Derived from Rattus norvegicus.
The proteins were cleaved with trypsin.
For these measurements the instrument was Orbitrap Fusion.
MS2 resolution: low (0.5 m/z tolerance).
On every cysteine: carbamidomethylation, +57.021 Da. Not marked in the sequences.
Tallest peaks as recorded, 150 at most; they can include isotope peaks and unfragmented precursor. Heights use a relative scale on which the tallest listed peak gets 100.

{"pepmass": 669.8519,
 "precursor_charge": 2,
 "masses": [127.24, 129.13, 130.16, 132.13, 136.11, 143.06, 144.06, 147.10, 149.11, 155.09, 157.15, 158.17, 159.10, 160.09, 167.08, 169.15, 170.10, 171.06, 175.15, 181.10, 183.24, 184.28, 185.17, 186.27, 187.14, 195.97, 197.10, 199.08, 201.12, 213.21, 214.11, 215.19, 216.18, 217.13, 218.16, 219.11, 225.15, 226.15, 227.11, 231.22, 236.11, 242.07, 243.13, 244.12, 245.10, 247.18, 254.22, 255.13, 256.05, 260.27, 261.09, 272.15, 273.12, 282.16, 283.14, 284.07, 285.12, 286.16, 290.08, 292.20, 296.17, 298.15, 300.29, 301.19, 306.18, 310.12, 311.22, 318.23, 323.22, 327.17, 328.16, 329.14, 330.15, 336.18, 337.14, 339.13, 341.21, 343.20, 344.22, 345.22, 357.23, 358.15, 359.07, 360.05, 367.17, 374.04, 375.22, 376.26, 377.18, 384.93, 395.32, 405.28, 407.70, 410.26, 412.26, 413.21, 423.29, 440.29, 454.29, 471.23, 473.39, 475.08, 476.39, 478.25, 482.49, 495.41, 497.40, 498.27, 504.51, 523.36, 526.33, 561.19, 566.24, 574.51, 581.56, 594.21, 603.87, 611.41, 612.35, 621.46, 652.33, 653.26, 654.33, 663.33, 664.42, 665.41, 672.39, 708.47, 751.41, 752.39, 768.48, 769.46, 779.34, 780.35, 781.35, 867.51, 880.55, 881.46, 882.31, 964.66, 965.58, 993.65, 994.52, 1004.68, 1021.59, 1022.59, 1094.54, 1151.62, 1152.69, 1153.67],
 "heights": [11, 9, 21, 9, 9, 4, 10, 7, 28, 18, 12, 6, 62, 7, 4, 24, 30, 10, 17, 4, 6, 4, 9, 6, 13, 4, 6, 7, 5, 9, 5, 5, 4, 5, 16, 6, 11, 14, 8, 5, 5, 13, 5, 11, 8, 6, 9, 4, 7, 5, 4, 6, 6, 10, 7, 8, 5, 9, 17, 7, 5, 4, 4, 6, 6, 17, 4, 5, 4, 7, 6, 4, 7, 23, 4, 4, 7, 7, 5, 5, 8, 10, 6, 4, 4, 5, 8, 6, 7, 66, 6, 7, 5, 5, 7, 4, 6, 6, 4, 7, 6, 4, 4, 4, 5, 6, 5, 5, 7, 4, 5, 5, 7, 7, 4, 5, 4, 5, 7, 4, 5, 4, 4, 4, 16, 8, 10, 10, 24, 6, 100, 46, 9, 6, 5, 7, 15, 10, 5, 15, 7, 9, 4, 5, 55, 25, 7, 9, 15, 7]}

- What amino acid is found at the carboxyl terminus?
  Residue: arginine (R).

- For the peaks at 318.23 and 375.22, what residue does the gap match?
  Gap: 56.99 | Match: glycine (G) | Residue mass: 57.02

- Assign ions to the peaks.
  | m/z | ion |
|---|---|
| 175.15 | y1 +R |
| 473.39 | y4 +LNA |
| 336.18 | y6^2 +PT |
| 768.48 | y7 +P |
| 384.93 | y7^2 |
| 867.51 | y8 +V |
| 964.66 | y9 +P |
| 1021.59 | y10 +G |
| 1152.69 | y11 +M |
| 318.23 | b2 +WM |
| 375.22 | b3 +G |
| 157.15 | y1-H2O |
| 343.20 | y3-NH3 |
| 751.41 | y7-NH3 |
| 357.23 | b3-H2O |
| 454.29 | b4-H2O |
| 290.08 | a2 |
| 752.39 | y7-NH3 M+1 |
| 769.46 | y7 M+1 |
| 965.58 | y9 M+1 |
| 1022.59 | y10 M+1 |
| 1153.67 | y11 M+1 |

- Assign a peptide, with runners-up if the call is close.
  WMGPVPPTLNAR (confidence 0.99)